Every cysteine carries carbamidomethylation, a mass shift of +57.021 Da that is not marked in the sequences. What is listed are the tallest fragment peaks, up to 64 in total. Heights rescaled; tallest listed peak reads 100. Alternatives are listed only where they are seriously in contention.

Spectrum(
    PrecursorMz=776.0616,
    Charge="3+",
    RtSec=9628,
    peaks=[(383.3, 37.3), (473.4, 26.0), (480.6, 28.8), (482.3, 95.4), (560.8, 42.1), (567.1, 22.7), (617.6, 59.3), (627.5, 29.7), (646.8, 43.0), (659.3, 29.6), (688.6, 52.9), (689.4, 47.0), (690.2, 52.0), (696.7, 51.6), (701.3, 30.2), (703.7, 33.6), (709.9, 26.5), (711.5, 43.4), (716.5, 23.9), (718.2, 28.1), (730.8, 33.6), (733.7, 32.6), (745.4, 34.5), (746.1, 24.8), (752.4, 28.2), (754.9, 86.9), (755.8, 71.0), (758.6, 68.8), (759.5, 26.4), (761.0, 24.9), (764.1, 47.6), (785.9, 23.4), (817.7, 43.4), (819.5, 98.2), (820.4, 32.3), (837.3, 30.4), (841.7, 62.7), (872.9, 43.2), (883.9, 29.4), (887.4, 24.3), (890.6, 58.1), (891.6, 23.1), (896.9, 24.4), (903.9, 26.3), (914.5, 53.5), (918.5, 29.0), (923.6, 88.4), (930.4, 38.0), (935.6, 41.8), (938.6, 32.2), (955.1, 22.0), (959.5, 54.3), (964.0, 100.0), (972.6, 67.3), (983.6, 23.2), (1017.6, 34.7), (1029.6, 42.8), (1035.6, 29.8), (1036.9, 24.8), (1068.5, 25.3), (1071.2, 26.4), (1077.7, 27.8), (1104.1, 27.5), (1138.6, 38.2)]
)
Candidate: (carb)-ILLVYATMSGNTEAMADLIEK (prob. 90%)
Chemical formula: C101H168N24O34S2
Theoretical neutral mass: 2325.1596 Da
Precursor error: +1.4 ppm
Cleavages seen: 11 of 20
Protein match: Probable flavodoxin 2 (ykuP, O34589)
Residues: 4-24
Taxon: Bacillus subtilis
Neutral mass: 2325.163 Da
Labelled peaks: 617.6 y5, 688.6 y6, 819.5 y7, 890.6 y8, 560.8 y10++, 646.8 y12++, 690.2 y13++, 841.7 y16++, 972.6 y18++, 716.5 b6, 817.7 b7, 1035.6 b9, 627.5 b5-H2O, 820.4 y7 isotope, 891.6 y8 isotope

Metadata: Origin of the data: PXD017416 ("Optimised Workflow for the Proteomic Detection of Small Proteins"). The biological material was derived from Bacillus subtilis subsp. subtilis str. 168. Sample details: strain: 168 trp+; material: cells; extract: Lys-C digest; method: LTQ Orbitrap Elite, CID. Acquired with CID fragmentation. MS2 resolution: low (0.5 m/z tolerance).